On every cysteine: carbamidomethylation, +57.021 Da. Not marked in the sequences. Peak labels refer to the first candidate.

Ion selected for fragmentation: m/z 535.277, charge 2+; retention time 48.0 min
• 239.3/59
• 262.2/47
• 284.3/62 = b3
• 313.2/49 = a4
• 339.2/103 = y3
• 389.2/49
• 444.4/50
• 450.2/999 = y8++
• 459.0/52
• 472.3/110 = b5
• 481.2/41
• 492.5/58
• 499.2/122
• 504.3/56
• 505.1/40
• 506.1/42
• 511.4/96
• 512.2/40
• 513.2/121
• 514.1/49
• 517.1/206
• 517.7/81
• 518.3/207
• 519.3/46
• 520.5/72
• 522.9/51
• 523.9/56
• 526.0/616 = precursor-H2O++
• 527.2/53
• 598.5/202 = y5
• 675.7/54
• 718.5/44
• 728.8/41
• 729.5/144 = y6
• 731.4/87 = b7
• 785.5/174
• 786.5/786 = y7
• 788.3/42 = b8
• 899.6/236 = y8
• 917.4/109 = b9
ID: GLLGMCVGEK[Label:13C(6)]
P(correct): 99%
PTMs: a heavy SILAC label on K10
Molecular formula: C38[13C]6H78N12O14S2
Matched intensity: 64%
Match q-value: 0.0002
Taxon: Mus musculus
Stretches of unproven order: G1-L2, C6-V7

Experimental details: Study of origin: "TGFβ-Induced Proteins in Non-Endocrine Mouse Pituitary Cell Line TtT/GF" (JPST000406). Sample species: Mus musculus. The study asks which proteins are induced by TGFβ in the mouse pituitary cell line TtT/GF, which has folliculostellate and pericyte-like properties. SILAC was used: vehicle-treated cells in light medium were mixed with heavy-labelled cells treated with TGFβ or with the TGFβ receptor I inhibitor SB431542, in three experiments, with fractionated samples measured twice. Enzyme: trypsin. Source instrument: LTQ Orbitrap. The fragment scans are low resolution (about ±0.5 m/z).